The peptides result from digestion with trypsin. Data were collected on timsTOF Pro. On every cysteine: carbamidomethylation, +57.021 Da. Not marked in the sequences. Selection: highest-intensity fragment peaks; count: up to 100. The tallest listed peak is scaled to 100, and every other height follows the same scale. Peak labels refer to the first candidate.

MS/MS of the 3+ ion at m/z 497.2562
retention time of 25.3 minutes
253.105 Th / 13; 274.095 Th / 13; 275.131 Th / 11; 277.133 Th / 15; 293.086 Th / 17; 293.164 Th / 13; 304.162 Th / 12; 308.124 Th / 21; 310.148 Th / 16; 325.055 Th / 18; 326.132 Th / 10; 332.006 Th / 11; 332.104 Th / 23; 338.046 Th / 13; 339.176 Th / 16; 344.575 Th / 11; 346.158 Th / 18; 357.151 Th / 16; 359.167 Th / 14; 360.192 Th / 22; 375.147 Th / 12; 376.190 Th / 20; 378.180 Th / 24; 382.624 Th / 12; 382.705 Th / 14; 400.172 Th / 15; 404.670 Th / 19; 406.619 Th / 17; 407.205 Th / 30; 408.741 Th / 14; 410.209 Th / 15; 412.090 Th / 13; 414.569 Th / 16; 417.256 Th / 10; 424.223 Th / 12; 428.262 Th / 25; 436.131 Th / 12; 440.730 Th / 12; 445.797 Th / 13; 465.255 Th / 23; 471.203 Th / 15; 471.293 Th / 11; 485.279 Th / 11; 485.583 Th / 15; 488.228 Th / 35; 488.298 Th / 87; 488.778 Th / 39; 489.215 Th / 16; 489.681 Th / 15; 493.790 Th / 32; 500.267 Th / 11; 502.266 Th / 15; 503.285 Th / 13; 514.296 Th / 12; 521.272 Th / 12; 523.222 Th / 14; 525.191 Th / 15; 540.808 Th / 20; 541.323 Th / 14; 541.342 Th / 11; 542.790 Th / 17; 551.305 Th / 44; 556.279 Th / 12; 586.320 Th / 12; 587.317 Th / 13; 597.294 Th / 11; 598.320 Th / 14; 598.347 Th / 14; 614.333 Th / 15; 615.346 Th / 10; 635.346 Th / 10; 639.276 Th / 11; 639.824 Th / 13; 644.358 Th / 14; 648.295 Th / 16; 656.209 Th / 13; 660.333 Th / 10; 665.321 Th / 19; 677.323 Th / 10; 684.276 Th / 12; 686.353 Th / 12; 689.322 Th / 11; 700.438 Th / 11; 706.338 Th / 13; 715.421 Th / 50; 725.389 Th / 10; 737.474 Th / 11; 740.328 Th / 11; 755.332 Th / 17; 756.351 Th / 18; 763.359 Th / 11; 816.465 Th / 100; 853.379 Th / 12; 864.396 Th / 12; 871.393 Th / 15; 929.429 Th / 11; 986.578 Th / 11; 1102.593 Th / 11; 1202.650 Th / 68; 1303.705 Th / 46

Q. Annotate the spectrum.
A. y7(2+) at 408.741, y3 at 417.256, y9-NH3(2+) at 485.279, y4 at 488.298, y9(2+) at 493.790, y10-NH3(2+) at 542.790, y10(2+) at 551.305, y6 at 715.421, y7 at 816.465, b9-H2O at 871.393, y9 at 986.578, y11 at 1202.650, y12 at 1303.705

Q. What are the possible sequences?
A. DATTDGLTNLANRK (secure)